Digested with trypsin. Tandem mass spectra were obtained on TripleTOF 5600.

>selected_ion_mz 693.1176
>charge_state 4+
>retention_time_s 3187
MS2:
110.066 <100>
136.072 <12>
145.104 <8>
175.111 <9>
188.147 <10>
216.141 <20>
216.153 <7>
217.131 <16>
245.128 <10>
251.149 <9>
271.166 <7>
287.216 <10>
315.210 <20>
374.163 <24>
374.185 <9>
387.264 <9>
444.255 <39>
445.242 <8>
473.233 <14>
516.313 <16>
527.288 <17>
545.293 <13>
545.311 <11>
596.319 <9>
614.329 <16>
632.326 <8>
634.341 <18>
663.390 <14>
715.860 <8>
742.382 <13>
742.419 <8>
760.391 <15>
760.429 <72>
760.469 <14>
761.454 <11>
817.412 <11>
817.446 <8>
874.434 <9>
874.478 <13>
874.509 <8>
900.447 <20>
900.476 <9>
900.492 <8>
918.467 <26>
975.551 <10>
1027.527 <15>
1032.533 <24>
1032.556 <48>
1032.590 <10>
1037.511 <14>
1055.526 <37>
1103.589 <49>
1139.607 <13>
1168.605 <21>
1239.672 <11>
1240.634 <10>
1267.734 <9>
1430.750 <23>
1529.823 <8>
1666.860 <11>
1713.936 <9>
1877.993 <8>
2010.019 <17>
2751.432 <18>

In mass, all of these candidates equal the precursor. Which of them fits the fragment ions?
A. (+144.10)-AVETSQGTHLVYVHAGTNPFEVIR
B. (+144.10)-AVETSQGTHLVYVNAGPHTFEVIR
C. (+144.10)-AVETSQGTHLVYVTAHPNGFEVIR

A, which is (+144.10)-AVETSQGTHLVYVHAGTNPFEVIR.

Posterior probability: 99%
Marked peaks: {"internal PF-CO": 217.131, "internal PF": 245.128, "internal HL": 251.149, "a2": 287.216, "b2": 315.210, "y3": 387.264, "b3": 444.255, "y4": 516.313, "b4-H2O": 527.288, "b4": 545.311, "b5-H2O": 614.329, "b5": 632.326, "b11^2+": 634.341, "y5": 663.390, "b12^2+": 715.860, "y20^3+": 742.382, "y6-H2O": 742.419, "b6": 760.391, "y6": 760.429, "b7": 817.412, "y7": 874.478, "b8-H2O": 900.447, "b8": 918.467, "a9": 1027.527, "y9": 1032.556, "b9-H2O": 1037.511, "b9": 1055.526, "y10": 1103.589, "b10": 1168.605, "y11": 1240.634, "b12": 1430.750, "b13": 1529.823, "b14": 1666.860, "b17-H2O": 1877.993, "b18": 2010.019}